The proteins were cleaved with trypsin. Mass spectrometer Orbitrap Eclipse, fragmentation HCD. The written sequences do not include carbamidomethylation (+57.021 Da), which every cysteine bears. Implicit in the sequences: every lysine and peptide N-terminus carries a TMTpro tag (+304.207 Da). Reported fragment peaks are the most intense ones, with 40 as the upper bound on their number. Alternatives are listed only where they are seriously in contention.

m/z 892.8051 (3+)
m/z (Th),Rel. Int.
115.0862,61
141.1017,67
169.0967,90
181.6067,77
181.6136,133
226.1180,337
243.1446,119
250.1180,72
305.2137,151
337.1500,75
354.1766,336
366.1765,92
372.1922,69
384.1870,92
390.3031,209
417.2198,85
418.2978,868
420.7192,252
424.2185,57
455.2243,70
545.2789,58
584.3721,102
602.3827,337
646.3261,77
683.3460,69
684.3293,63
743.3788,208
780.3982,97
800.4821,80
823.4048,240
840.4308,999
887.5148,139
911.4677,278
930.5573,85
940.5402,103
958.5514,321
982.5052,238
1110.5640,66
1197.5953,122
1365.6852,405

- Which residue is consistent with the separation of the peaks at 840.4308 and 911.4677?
  The residue mass of alanine (A) is 71.0371, which matches the gap of 71.0369.

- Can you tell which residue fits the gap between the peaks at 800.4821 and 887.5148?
  The gap equals 87.0327 and corresponds to serine (S), which has a residue mass of 87.0320.

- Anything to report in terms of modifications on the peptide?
  None.

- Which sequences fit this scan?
  LPSPTSAPQQPASQAAPPTQGQGR
Estimated confidence: very strong, 99%

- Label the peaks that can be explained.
  141.1017: AP-CO internal
169.0967: AP internal
226.1180: PQ internal
305.2137: cleaved tag
354.1766: PQQ internal
372.1922: y(7)²⁺
384.1870: SAPQ internal
390.3031: a(1)
417.2198: y(4)
418.2978: b(1)
420.7192: y(8)²⁺
424.2185: PPTQ internal
455.2243: PASQA internal
545.2789: y(5)
584.3721: b(3)-H2O
602.3827: b(3)
646.3261: y(6)
683.3460: y(14)²⁺
743.3788: y(7)
800.4821: b(5)
823.4048: y(8)-NH3
840.4308: y(8)
887.5148: b(6)
911.4677: y(9)
930.5573: a(7)
940.5402: b(7)-H2O
958.5514: b(7)
982.5052: y(10)
1110.5640: y(11)
1197.5953: y(12)
1365.6852: y(14)

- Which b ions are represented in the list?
  b1, b3, b5, b6 and b7.

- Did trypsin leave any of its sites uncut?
  Zero missed sites.

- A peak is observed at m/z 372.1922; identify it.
  mz=372.1922; ion=y(7)²⁺; description=the last 7 residues (PTQGQGR), charge 2+

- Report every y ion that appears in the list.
  y4, y5, y6, y7, y8, y9, y10, y11, y12 and y14.